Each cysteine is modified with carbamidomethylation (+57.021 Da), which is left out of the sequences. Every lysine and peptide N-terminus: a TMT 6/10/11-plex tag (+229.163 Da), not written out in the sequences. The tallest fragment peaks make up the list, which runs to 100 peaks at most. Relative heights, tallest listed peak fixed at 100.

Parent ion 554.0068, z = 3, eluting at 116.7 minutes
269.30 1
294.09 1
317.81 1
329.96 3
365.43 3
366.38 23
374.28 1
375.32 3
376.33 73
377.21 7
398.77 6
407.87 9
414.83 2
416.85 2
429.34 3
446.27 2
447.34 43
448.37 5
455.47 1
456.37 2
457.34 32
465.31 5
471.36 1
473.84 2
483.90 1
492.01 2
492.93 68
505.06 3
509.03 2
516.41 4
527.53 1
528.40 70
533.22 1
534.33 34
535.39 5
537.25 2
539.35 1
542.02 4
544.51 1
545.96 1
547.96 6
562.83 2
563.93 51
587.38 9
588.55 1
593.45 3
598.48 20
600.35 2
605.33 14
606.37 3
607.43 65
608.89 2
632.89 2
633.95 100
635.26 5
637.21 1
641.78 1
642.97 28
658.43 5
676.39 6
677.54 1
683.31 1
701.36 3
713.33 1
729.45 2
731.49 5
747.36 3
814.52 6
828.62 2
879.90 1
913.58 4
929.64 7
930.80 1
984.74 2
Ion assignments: 376.33 -> y1, 447.34 -> y2, 534.33 -> y3, 605.33 -> y4, 676.39 -> y5, 747.36 -> y6, 701.36 -> b5, 814.52 -> b6, 407.87 -> b6++, 913.58 -> b7, 457.34 -> b7++, 492.93 -> b8++, 528.40 -> b9++, 563.93 -> b10++, 607.43 -> b11++, 642.97 -> b12++, 429.34 -> y2-H2O, 516.41 -> y3-H2O, 587.38 -> y4-H2O, 658.43 -> y5-H2O, 398.77 -> b6-H2O++, 598.48 -> b11-H2O++, 633.95 -> b12-H2O++, 377.21 -> y1 M+1, 535.39 -> y3 M+1, 588.55 -> y4-H2O M+1, 606.37 -> y4 M+1, 677.54 -> y5 M+1
Putative IDs: {"AAVETLVAAASAK": "99%"}
PTMs: only the fixed ones; Elemental formula: C68[13C]8H132N16[15N]2O22; Calculated monoisotopic mass: 1658.9973 Da; Precursor mass error: +0.8 ppm; Share of listed intensity explained: 84%; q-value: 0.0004; Measured neutral mass: 1658.999 Da; Residues whose order the peaks leave open: A1-T5

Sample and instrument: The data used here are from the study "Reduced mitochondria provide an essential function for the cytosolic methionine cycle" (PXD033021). Organism(s): Paratrimastix pyriformis. The sample: material: cells; tmt channels: differential centrifugation subcellular fractions (LOPIT). Protease used: trypsin. Acquisition: CID on Orbitrap Fusion. Low-resolution MS/MS; allow 0.5 m/z on fragment masses.